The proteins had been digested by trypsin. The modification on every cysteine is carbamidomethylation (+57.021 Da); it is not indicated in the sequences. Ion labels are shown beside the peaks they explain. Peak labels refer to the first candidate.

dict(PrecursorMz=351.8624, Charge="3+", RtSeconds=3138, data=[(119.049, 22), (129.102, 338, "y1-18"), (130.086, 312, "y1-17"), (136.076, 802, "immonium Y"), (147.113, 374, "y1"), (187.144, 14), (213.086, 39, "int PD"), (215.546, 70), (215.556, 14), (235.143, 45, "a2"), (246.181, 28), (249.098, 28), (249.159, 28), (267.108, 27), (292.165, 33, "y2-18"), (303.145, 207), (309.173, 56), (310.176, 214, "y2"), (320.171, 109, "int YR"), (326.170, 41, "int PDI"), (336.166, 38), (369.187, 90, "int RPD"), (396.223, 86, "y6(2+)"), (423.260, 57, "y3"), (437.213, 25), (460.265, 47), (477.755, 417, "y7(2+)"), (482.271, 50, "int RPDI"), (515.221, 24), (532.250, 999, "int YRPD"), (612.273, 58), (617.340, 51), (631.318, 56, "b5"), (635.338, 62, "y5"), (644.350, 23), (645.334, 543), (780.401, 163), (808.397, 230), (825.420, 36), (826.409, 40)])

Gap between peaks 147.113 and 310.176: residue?
The separation is 163.063, consistent with tyrosine (Y) at residue mass 163.063.

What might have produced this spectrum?
VYRPDIYK (prob. 99%)

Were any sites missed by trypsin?
No.

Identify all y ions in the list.
y1, y2, y3, y5, y6 and y7.

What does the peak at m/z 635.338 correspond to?
It is y5 at m/z 635.338: the last 5 residues (PDIYK), charge 1+.

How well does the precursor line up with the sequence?
That is an error of -0.1 ppm, since the calculated m/z is 351.8624.